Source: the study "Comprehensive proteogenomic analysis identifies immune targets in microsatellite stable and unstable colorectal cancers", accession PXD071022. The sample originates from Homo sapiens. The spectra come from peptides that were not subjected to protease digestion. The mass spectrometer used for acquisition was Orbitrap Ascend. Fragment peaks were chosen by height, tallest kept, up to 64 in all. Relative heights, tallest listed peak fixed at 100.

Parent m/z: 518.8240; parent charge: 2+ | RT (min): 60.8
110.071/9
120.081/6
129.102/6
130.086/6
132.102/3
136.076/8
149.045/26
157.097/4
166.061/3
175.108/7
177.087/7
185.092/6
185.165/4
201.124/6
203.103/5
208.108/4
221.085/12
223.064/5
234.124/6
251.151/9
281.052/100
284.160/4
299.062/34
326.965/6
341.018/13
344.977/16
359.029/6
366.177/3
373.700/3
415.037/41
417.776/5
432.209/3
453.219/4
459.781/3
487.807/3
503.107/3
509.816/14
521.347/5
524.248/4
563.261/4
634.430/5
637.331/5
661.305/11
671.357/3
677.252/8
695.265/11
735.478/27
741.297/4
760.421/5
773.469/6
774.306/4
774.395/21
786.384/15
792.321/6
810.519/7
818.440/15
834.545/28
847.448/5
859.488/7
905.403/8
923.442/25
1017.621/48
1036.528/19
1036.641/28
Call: TTVTLFKVK (confident)
Modifications: none; Chemical formula: C49H85N11O13; Calculated monoisotopic mass: 1035.6328 Da; Intensity explained: 21%; Protein's organism: Homo sapiens; Observed mass: 1035.633 Da
Fragment assignments:
834.545	y7
1036.641	prec
735.478	y6
509.816	prec-H2O²⁺
175.108	a2
120.081	immonium F
130.086	y1-NH3
185.092	b2-H2O
129.102	y1-H2O
203.103	b2
521.347	y4
417.776	y7²⁺
634.430	y5
284.160	b3-H2O
Likely also present: IHDTLGHML (2+), giving y1 132.102, b2 251.151, b3 366.177, b6 637.331, y6 671.357, b7 774.395, y7 786.384, y8 923.442